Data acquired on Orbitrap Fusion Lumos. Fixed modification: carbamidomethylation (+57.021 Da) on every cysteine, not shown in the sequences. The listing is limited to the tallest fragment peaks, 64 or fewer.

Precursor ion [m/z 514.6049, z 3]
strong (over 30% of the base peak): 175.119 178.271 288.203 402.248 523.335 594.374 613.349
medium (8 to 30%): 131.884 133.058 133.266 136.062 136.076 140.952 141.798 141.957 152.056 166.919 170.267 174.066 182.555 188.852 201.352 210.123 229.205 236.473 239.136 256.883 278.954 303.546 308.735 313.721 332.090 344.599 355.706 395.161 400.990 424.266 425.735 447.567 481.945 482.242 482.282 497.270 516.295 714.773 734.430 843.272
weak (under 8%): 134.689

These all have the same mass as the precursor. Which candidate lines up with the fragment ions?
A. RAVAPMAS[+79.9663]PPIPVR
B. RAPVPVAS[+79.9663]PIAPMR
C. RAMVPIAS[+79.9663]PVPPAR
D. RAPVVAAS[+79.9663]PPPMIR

D fits best. Per candidate, the matched b and y ions number 1 for A, 2 for B, 1 for C and 9 for D.

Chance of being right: 99%
Ions assigned:
175.119  y1
210.123  y3^2+
288.203  y2
355.706  y6^2+
424.266  b4
425.735  y8-H3PO4^2+
481.945  precursor-H3PO4^3+
482.282  precursor-H3PO4^3+ 13C
516.295  y4
523.335  b5
594.374  b6
613.349  y5
734.430  b8-H3PO4